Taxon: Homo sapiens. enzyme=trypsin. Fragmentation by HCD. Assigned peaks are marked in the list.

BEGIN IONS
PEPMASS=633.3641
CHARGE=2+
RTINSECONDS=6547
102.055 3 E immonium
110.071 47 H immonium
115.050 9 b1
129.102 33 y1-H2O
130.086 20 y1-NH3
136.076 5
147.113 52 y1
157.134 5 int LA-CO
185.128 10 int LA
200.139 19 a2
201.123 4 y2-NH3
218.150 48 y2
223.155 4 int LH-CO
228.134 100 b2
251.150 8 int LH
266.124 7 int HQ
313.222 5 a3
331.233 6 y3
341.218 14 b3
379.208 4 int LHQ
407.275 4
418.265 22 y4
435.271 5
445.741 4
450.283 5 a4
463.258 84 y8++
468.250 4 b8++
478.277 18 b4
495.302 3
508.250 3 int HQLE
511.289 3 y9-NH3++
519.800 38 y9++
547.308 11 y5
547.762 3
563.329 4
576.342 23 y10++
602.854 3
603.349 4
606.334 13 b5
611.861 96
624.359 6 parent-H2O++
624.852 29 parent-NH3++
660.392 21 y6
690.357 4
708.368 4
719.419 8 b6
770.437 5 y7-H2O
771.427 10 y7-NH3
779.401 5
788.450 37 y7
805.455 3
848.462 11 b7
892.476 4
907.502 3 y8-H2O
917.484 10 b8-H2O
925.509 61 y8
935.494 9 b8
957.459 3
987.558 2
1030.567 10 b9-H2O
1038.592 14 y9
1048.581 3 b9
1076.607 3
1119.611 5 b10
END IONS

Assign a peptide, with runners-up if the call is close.
[Carbamyl]-ALLHQLESLAK [confident]

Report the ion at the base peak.
The signal at m/z 228.134 corresponds to b2, namely the first 2 residues (AL), charge 1+.

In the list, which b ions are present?
b1, b2, b3, b4, b5, b6, b7, b8, b9 and b10.

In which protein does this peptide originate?
Transcription intermediary factor 1-alpha (TRIM24, O15164), residues 326 to 336.

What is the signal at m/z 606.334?
m/z 606.334 represents b5, namely the first 5 residues (ALLHQ), charge 1+.